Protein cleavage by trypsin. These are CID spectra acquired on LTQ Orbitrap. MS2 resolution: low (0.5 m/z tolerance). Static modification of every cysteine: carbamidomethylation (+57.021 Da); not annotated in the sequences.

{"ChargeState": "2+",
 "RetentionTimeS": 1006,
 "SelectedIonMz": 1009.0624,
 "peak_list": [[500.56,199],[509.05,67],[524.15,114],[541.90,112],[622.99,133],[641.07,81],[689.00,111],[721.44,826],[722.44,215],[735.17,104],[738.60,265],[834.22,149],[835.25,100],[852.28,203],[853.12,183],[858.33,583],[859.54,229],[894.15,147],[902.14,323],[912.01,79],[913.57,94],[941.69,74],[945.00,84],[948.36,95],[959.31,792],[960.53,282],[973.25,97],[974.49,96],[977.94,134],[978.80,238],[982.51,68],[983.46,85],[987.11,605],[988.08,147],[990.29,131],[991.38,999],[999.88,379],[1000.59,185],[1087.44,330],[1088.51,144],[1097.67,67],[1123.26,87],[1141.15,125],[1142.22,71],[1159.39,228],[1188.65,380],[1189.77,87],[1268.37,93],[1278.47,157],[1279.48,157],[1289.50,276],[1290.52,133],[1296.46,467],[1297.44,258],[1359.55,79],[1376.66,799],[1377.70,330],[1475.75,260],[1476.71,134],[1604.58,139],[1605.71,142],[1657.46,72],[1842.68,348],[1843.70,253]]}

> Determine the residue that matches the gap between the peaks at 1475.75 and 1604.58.
The residue matching the gap of 128.83 is glutamate (E), residue mass 129.04.

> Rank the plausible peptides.
TIVVEVSTTKTHPTYGKR, near certain

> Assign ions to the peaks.
b5-H2O 524.15, b6 641.07, y12(2+) 689.00, y6 721.44, y6+i 722.44, y15(2+) 852.28, y7 858.33, y16(2+) 902.14, y8 959.31, prec-H2O(2+) 999.88, y9 1087.44, y9+i 1088.51, b11 1159.39, y10 1188.65, y10+i 1189.77, b12-H2O 1278.47, b12-H2O+i 1279.48, y11 1289.50, y11+i 1290.52, b12 1296.46, b12+i 1297.44, y12-NH3 1359.55, y12 1376.66, y12+i 1377.70, y13 1475.75, y14 1604.58, y14+i 1605.71, b15 1657.46, b17 1842.68, b17+i 1843.70

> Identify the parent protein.
Small ribosomal subunit protein uS17 (rpsQ, A0A2T5IP95), residues 23 to 40.

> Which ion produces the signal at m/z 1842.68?
m/z 1842.68 corresponds to b17, i.e. the first 17 residues (TIVVEVSTTKTHPTYGK), charge 1+.